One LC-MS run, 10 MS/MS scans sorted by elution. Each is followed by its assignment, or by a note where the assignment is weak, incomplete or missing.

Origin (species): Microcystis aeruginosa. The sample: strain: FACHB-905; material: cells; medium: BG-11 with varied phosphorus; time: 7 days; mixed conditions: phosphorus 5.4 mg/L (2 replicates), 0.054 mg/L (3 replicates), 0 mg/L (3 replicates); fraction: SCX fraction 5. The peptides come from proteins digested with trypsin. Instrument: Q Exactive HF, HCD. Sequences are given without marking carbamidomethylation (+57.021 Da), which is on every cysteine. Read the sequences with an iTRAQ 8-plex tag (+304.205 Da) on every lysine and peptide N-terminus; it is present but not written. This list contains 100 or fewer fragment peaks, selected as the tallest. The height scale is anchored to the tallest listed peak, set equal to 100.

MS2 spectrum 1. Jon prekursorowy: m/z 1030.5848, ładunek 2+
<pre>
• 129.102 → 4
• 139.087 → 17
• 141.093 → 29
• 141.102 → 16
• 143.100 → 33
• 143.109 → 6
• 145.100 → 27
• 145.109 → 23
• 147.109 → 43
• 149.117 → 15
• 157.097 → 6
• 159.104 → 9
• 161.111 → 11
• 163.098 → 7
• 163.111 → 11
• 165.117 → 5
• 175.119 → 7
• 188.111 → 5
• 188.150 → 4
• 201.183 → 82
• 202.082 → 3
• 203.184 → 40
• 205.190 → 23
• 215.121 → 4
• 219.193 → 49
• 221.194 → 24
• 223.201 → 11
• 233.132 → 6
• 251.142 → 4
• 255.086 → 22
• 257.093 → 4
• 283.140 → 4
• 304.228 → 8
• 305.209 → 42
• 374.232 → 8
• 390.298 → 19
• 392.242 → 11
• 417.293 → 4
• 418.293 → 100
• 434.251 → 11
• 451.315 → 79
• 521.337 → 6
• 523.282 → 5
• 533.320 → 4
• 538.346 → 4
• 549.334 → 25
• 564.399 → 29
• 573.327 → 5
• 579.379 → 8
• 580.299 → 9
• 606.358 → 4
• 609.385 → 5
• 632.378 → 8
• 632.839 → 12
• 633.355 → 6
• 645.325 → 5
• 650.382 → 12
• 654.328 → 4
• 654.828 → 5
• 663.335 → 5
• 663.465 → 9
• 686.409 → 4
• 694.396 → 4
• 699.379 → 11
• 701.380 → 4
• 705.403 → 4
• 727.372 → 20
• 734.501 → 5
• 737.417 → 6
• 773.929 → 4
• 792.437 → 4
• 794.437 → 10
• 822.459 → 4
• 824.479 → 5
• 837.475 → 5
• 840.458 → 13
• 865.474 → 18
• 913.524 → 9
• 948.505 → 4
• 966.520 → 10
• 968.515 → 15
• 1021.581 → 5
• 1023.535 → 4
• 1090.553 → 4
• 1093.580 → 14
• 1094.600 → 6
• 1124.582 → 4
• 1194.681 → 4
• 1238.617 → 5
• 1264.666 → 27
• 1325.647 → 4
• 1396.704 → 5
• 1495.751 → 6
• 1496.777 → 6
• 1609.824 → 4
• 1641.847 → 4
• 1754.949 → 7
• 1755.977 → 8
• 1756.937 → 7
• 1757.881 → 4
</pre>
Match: IMTSGATGTNSAVIK selected as M+1
ID confidence: 0.99
Alternatives: none found
Calculated mass: 2058.1604 Da | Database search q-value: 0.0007 | Residues whose order the peaks leave open: none
Annotated peaks: 305.209 -> cleaved tag, 390.298 -> a1, 418.293 -> b1, 451.315 -> y1, 521.337 -> a2, 549.334 -> b2, 564.399 -> y2, 632.378 -> b3-H2O, 633.355 -> y10++, 650.382 -> b3, 663.465 -> y3, 705.403 -> y12++, 734.501 -> y4, 737.417 -> b4, 794.437 -> b5, 837.475 -> a6, 865.474 -> b6, 948.505 -> b7-H2O, 966.520 -> b7, 1021.581 -> parent-NH3++, 1023.535 -> b8, 1124.582 -> b9, 1194.681 -> y9, 1238.617 -> b10, 1325.647 -> b11, 1396.704 -> b12, 1495.751 -> b13, 1641.847 -> y14

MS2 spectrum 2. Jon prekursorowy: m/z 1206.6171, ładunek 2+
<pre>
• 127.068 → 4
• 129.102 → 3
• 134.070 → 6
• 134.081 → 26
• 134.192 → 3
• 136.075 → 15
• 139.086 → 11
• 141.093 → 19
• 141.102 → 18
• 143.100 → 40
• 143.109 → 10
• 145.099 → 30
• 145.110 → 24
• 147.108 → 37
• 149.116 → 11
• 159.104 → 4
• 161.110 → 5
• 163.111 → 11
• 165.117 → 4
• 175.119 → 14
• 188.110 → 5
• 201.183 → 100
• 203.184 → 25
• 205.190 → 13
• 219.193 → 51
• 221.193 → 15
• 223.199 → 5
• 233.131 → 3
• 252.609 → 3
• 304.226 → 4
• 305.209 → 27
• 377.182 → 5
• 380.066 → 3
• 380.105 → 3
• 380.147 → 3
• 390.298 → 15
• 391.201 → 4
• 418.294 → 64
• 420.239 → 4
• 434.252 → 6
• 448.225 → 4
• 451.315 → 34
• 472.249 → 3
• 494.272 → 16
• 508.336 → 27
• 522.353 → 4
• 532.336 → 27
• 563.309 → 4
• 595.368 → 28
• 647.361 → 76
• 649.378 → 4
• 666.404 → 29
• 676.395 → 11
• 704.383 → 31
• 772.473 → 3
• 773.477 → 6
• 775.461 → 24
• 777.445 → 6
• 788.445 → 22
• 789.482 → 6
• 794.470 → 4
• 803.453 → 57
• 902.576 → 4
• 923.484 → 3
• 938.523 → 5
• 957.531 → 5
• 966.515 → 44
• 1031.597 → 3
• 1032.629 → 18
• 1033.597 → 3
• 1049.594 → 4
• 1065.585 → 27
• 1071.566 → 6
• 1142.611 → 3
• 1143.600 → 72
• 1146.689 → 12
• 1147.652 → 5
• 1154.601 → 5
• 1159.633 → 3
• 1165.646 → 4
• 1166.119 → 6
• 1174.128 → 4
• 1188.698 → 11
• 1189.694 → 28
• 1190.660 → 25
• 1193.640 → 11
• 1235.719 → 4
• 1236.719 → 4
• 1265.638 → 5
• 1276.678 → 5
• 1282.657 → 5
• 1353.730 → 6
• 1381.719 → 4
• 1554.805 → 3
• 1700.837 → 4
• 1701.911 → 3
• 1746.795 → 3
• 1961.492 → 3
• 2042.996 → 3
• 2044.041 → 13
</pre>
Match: LNDGVYVQM(ox)NYQASGK selected as M+1
ID confidence: 0.80
Alternatives: LNDGVYVQM(ox)N(deam)YQASGK - 0.15
Annotated peaks (best match): 136.075 -> imm. Y, 305.209 -> cleaved tag, 390.298 -> a1, 418.294 -> b1, 451.315 -> y1, 508.336 -> y2, 532.336 -> b2, 595.368 -> y3, 647.361 -> b3, 649.378 -> y4-NH3, 666.404 -> y4, 704.383 -> b4, 775.461 -> a5, 803.453 -> b5, 938.523 -> a6, 957.531 -> y6, 966.515 -> b6, 1065.585 -> b7, 1071.566 -> y7, 1154.601 -> y8-CH4SO, 1165.646 -> a8, 1174.128 -> parent-CH4SO++, 1193.640 -> b8, 1276.678 -> b9-CH4SO, 1282.657 -> y9-CH4SO

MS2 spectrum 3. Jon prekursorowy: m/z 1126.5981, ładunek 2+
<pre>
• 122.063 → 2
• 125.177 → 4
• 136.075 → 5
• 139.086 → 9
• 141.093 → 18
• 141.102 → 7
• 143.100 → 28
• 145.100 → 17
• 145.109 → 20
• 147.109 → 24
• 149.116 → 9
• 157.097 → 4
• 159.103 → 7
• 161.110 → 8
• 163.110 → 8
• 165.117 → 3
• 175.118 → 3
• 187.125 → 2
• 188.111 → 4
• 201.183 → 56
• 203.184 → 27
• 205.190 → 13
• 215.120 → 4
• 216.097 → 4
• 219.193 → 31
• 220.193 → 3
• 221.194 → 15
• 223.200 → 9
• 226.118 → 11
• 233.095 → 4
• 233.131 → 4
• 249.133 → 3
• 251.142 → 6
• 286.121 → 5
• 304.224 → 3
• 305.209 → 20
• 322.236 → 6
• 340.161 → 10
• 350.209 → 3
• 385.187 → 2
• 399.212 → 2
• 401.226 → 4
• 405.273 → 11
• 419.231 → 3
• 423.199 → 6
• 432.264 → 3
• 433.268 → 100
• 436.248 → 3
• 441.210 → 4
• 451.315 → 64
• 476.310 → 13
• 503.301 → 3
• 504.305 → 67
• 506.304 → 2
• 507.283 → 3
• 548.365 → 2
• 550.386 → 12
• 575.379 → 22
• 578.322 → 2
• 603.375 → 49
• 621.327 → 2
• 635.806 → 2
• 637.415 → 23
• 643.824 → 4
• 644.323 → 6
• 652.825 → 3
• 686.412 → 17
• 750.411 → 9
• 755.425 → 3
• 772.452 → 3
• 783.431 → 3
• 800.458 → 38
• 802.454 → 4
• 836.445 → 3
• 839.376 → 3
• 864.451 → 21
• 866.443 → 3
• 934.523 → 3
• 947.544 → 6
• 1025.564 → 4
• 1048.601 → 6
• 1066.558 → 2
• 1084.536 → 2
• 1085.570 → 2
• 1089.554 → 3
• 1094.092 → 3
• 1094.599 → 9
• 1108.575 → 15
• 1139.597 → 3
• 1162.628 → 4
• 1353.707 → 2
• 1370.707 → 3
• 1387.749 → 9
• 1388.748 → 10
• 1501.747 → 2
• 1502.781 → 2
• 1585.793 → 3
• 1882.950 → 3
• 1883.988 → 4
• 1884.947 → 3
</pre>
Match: QAVM(ox)NPQNTFYSVK selected as M+1
ID confidence: 0.98
Alternatives: none found
Calculated mass: 2250.1928 Da | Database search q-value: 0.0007 | Residues whose order the peaks leave open: P6-Q7, F10-Y11
Annotated peaks: 136.075 -> imm. Y, 216.097 -> int NT, 226.118 -> int PQ, 305.209 -> cleaved tag, 340.161 -> int NPQ, 405.273 -> a1, 433.268 -> b1, 441.210 -> int PQNT, 451.315 -> y1, 476.310 -> a2, 504.305 -> b2, 550.386 -> y2, 575.379 -> a3, 603.375 -> b3, 637.415 -> y3, 686.412 -> b4-CH4SO, 750.411 -> b4, 800.458 -> b5-CH4SO, 864.451 -> b5, 947.544 -> y5, 1025.564 -> b7-CH4SO, 1048.601 -> y6, 1089.554 -> b7, 1094.092 -> parent-CH4SO++, 1094.599 -> parent-CH4SO++ 13C, 1162.628 -> y7, 1370.707 -> y9-NH3, 1387.749 -> y9, 1388.748 -> y9 13C

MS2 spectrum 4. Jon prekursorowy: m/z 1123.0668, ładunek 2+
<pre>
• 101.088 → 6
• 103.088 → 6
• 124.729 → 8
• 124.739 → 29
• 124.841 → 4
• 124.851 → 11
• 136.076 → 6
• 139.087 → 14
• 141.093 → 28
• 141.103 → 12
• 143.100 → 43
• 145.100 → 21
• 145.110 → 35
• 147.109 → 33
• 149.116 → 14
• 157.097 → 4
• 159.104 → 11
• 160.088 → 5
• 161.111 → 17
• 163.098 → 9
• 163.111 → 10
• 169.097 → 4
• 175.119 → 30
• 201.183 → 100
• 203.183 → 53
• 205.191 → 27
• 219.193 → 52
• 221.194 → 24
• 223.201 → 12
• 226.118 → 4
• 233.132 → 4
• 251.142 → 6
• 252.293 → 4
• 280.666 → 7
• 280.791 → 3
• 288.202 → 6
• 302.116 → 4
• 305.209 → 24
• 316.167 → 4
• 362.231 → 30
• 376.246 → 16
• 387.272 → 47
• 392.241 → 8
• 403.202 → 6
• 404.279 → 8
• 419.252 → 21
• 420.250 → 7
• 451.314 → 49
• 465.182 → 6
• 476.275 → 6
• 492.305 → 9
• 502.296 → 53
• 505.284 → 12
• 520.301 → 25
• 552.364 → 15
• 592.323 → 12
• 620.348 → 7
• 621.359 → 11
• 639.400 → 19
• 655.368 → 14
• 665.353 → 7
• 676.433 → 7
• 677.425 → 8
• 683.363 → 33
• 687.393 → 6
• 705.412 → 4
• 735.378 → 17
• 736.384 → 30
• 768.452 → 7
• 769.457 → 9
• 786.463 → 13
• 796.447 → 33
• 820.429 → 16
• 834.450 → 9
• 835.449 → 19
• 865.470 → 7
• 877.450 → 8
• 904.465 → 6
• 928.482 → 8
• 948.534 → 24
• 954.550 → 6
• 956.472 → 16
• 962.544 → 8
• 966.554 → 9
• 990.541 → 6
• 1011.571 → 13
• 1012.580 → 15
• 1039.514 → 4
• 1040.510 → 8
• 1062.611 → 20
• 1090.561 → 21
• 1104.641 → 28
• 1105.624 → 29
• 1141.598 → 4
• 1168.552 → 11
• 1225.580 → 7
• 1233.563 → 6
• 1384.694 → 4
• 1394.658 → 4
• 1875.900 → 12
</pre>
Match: GGTYLCM(ox)EGPAFSTK selected as M+2
ID confidence: 0.99
Alternatives: none found
Calculated mass: 2242.1224 Da | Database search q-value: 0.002 | Residues whose order the peaks leave open: M7-E8, P10-A11
Annotated peaks: 136.076 -> imm. Y, 226.118 -> int GPA, 305.209 -> cleaved tag, 362.231 -> b1, 419.252 -> b2, 451.314 -> y1, 492.305 -> a3, 502.296 -> b3-H2O, 520.301 -> b3, 552.364 -> y2, 639.400 -> y3, 655.368 -> a4, 665.353 -> b4-H2O, 683.363 -> b4, 768.452 -> y4-H2O, 769.457 -> y4-H2O 13C, 786.463 -> y4, 796.447 -> b5, 928.482 -> a6, 954.550 -> y6, 956.472 -> b6, 1011.571 -> y7, 1012.580 -> y7 13C, 1039.514 -> b7-CH4SO, 1040.510 -> b7-CH4SO 13C, 1168.552 -> b8-CH4SO, 1225.580 -> b9-CH4SO

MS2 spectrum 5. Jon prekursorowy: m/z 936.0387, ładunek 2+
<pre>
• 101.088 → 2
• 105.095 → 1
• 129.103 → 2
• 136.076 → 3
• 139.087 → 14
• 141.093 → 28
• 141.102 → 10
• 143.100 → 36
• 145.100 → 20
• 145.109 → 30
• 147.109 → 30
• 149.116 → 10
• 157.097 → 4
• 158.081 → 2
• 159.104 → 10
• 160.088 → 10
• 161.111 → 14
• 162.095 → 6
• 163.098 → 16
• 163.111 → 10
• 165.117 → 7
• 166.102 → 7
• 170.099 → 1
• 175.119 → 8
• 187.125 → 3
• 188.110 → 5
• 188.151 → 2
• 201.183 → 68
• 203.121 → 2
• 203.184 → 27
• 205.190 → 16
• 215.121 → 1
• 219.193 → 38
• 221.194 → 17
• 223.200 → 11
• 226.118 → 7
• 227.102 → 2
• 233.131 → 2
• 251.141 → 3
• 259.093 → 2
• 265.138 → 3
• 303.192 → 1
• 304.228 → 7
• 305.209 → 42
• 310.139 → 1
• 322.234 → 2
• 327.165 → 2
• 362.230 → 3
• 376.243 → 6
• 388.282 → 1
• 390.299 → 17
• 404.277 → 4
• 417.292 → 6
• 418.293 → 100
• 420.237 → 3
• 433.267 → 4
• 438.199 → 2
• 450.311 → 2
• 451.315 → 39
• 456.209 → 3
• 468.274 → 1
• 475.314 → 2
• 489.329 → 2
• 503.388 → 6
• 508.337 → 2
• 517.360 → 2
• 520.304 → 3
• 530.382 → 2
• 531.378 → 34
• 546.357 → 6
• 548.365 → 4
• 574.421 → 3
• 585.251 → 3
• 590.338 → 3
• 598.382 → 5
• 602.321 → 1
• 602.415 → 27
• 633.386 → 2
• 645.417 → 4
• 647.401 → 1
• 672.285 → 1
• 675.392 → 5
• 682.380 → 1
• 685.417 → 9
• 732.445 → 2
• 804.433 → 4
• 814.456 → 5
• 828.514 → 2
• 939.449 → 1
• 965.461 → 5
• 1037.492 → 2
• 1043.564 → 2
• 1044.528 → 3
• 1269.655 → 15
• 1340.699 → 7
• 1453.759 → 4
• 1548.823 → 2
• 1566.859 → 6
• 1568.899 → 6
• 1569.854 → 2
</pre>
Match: IIAPQ(deam)TQESFK
ID confidence: 0.95
Alternatives: none found
Calculated mass: 1870.0661 Da | Error: -1.8 ppm | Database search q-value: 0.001 | Residues whose order the peaks leave open: P4-Q5, T6-Q7
Annotated peaks: 305.209 -> cleaved tag, 390.299 -> a1, 418.293 -> b1, 451.315 -> y1, 456.209 -> int PQ(deam)TQ, 503.388 -> a2, 531.378 -> b2, 574.421 -> a3, 585.251 -> int PQ(deam)TQE, 598.382 -> y2, 602.415 -> b3, 685.417 -> y3, 814.456 -> y4, 828.514 -> b5, 1043.564 -> y6, 1269.655 -> y8, 1340.699 -> y9, 1453.759 -> y10

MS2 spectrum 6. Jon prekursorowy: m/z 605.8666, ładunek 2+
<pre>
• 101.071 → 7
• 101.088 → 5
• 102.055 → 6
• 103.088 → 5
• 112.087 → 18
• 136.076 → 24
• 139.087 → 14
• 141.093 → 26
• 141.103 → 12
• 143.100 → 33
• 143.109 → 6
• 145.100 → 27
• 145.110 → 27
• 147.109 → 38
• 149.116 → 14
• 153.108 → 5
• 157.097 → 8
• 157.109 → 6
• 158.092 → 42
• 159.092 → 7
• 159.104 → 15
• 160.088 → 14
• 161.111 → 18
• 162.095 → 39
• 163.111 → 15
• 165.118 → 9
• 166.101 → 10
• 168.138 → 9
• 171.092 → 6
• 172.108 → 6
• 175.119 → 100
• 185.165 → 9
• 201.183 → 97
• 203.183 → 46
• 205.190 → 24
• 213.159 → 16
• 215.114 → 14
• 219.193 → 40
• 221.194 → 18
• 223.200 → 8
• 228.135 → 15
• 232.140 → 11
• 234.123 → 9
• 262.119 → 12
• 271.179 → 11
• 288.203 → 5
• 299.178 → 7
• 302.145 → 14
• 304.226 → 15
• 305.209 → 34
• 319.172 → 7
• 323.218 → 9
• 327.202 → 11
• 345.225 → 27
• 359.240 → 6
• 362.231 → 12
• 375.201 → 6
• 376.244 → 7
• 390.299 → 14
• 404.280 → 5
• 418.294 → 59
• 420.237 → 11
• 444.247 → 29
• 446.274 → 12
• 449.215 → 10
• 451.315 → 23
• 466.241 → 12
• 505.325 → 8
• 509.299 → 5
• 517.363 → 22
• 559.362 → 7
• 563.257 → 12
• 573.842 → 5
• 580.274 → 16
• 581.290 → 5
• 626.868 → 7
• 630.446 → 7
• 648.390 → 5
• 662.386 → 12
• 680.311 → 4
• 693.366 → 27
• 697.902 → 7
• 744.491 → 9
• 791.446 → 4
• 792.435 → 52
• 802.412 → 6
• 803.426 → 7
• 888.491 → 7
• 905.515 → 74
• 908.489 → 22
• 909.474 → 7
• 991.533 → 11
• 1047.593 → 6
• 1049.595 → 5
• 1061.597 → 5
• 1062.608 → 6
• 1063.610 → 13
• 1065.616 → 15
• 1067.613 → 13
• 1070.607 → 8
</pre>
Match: IVINFSGR selected as M+1
ID confidence: 0.99
Alternatives: none found
Calculated mass: 1208.7184 Da | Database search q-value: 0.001 | Residues whose order the peaks leave open: none
Annotated peaks: 112.087 -> imm. R-NH3, 157.109 -> y1-H2O, 158.092 -> y1-NH3, 175.119 -> y1, 215.114 -> y2-NH3, 232.140 -> y2, 302.145 -> y3-NH3, 319.172 -> y3, 327.202 -> int VIN, 375.201 -> int INF, 390.299 -> a1, 418.294 -> b1, 449.215 -> y4-NH3, 466.241 -> y4, 517.363 -> b2, 563.257 -> y5-NH3, 630.446 -> b3, 693.366 -> y6, 744.491 -> b4, 792.435 -> y7

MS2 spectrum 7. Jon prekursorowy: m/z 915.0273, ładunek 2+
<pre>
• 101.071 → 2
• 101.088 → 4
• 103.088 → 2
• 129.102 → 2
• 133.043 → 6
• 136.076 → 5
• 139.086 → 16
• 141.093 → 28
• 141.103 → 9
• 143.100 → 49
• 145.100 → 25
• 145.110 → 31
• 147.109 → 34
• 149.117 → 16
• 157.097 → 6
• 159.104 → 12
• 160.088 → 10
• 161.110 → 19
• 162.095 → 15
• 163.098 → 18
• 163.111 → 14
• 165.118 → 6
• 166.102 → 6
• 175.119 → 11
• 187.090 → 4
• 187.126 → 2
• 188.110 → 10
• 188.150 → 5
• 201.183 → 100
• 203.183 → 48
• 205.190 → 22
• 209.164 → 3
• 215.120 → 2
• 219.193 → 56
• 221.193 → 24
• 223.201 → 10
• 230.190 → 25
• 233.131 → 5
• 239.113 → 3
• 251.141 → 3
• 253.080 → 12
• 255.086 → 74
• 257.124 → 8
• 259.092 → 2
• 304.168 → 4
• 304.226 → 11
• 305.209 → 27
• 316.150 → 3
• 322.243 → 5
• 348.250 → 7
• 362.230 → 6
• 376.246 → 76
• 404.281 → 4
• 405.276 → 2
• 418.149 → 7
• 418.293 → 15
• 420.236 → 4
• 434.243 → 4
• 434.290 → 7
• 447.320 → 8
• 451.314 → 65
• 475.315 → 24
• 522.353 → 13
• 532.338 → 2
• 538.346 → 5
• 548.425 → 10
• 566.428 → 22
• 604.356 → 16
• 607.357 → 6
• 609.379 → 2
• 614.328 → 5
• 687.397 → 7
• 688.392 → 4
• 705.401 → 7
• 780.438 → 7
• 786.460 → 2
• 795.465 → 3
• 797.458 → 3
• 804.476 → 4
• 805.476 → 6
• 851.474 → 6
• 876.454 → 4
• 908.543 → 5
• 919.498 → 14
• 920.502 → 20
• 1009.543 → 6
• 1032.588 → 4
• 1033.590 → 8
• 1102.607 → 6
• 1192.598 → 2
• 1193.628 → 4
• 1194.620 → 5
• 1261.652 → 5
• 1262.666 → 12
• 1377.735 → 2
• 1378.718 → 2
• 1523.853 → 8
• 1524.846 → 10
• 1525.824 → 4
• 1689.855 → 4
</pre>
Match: AVETVDLCLAK selected as M+2
ID confidence: 0.99
Alternatives: none found
Calculated mass: 1826.0433 Da | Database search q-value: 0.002 | Residues whose order the peaks leave open: none
Annotated peaks: 133.043 -> imm. C(cam), 305.209 -> cleaved tag, 316.150 -> int TVD, 348.250 -> a1, 376.246 -> b1, 434.290 -> y1-NH3, 447.320 -> a2, 451.314 -> y1, 475.315 -> b2, 522.353 -> y2, 604.356 -> b3, 687.397 -> b4-H2O, 705.401 -> b4, 786.460 -> b5-H2O, 795.465 -> y4, 804.476 -> b5, 805.476 -> b5 13C, 908.543 -> y5, 919.498 -> b6, 920.502 -> b6 13C, 1032.588 -> b7, 1033.590 -> b7 13C, 1192.598 -> b8

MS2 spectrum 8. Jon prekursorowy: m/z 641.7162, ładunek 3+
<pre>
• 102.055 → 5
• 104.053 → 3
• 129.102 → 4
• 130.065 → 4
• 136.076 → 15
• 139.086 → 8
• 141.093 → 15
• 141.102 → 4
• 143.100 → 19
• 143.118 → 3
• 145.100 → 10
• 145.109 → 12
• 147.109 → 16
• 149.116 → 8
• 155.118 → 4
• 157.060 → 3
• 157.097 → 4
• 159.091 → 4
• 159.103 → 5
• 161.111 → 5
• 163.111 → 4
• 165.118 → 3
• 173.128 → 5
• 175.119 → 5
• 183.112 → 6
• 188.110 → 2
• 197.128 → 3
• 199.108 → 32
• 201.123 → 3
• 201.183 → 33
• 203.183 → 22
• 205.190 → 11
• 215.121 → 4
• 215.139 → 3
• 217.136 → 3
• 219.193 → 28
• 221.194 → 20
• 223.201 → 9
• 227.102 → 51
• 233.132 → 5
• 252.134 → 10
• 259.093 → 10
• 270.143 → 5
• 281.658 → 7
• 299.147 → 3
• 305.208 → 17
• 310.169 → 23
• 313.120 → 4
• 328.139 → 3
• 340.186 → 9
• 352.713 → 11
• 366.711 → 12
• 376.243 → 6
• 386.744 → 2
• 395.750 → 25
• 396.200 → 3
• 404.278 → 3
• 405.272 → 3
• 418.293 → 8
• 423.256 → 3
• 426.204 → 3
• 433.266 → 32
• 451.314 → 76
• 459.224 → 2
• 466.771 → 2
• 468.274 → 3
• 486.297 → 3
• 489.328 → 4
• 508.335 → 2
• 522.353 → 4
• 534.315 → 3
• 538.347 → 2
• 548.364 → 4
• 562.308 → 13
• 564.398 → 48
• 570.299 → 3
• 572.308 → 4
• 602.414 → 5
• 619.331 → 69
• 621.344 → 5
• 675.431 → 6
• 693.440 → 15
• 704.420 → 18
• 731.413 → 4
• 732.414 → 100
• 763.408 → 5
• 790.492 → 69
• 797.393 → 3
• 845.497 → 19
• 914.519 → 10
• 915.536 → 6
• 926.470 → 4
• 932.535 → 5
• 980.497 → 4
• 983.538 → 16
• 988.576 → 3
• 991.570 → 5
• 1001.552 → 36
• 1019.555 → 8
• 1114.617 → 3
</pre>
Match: QEGLLSSIPEIK selected as M+1
ID confidence: 0.99
Alternatives: none found
Calculated mass: 1921.1346 Da | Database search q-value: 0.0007 | Residues whose order the peaks leave open: none
Annotated peaks: 102.055 -> imm. E, 173.128 -> int LS-CO, 183.112 -> int LS-H2O, 199.108 -> int PE-CO, 201.123 -> int LS, 227.102 -> int PE, 305.208 -> cleaved tag, 340.186 -> int IPE, 386.744 -> y4-H2O++, 395.750 -> y4++, 405.272 -> a1, 433.266 -> b1, 451.314 -> y1, 534.315 -> a2, 562.308 -> b2, 564.398 -> y2, 619.331 -> b3, 675.431 -> y3-H2O, 693.440 -> y3, 704.420 -> a4, 732.414 -> b4, 790.492 -> y4, 845.497 -> b5, 914.519 -> b6-H2O, 932.535 -> b6, 991.570 -> a7, 1001.552 -> b7-H2O, 1019.555 -> b7

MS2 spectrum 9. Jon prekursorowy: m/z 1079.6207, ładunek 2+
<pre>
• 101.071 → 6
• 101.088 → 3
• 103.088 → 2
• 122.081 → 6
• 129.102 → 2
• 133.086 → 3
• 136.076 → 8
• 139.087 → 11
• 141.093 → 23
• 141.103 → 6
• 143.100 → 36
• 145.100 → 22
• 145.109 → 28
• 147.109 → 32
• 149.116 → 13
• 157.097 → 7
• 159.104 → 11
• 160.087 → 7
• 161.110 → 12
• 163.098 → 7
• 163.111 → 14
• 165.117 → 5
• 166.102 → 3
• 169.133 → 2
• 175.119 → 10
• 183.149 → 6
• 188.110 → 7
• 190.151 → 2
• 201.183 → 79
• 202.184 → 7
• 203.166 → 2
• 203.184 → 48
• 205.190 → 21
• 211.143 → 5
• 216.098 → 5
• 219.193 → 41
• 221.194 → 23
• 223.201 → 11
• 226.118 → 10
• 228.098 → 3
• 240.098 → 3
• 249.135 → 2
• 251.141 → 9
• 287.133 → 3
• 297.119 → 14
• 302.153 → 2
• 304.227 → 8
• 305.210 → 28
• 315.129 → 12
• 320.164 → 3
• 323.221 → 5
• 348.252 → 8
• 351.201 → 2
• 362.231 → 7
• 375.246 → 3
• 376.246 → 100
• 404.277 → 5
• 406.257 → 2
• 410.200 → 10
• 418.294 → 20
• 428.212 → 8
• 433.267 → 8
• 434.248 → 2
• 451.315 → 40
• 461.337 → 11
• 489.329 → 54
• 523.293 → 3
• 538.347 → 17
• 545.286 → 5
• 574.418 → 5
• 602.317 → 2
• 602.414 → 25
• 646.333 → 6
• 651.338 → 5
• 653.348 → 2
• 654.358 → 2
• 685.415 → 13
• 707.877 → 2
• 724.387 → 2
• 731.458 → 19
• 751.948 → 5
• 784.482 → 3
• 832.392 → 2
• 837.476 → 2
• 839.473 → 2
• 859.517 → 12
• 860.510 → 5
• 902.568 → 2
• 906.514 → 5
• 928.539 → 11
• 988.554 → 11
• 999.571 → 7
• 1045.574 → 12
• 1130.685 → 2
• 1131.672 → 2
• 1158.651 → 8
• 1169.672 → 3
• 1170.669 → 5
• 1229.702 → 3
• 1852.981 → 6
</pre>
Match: ALLEQEGLAGSVFSK selected as M+1
ID confidence: 0.99
Alternatives: none found
Calculated mass: 2156.2302 Da | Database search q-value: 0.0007 | Residues whose order the peaks leave open: G10-S11
Annotated peaks: 101.071 -> imm. Q, 216.098 -> int AGS, 297.119 -> int QEG-H2O, 305.210 -> cleaved tag, 315.129 -> int QEG, 348.252 -> a1, 376.246 -> b1, 428.212 -> int QEGL, 451.315 -> y1, 461.337 -> a2, 489.329 -> b2, 538.347 -> y2, 574.418 -> a3, 602.414 -> b3, 685.415 -> y3, 731.458 -> b4, 784.482 -> y4, 859.517 -> b5, 928.539 -> y6, 988.554 -> b6, 999.571 -> y7, 1045.574 -> b7, 1158.651 -> b8, 1169.672 -> y9, 1170.669 -> y9 13C, 1229.702 -> b9

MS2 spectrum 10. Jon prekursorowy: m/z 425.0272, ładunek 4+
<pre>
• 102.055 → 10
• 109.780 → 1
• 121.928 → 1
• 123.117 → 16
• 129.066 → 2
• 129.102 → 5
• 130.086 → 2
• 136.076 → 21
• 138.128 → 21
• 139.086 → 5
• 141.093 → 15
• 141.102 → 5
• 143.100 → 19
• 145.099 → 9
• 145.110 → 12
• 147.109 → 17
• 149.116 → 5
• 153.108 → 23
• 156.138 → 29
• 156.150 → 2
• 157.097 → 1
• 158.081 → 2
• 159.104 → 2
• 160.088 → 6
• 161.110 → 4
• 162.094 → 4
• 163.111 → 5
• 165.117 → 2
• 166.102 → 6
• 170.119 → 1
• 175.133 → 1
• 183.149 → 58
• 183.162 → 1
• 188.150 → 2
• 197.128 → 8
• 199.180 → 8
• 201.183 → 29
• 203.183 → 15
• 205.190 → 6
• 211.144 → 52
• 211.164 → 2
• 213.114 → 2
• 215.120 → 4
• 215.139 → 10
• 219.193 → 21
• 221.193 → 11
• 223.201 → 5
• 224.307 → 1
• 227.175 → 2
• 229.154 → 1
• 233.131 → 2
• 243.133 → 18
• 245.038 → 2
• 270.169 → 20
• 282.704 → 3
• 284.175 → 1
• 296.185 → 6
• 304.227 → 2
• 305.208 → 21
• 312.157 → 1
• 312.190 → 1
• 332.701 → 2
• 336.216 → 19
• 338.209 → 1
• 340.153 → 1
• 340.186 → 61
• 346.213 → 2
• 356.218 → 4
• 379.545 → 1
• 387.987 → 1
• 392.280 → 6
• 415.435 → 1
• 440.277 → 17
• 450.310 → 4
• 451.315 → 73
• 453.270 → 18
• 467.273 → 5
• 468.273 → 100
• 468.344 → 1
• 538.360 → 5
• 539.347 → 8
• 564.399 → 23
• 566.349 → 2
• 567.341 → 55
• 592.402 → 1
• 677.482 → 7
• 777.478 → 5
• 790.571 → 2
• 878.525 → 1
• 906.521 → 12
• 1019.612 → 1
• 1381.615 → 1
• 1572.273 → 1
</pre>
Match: YVPLEILLK selected as M+1
ID confidence: 0.99
Alternatives: none found
Calculated mass: 1695.0796 Da | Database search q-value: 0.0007 | Residues whose order the peaks leave open: P3-L4
Annotated peaks: 102.055 -> imm. E, 136.076 -> imm. Y, 282.704 -> y2++, 340.186 -> int PLE, 356.218 -> int LEI, 440.277 -> a1, 451.315 -> y1, 453.270 -> int PLEI, 468.273 -> b1, 539.347 -> a2, 564.399 -> y2, 566.349 -> int PLEIL, 567.341 -> b2, 677.482 -> y3, 777.478 -> b4, 790.571 -> y4, 878.525 -> a5, 906.521 -> b5, 1019.612 -> b6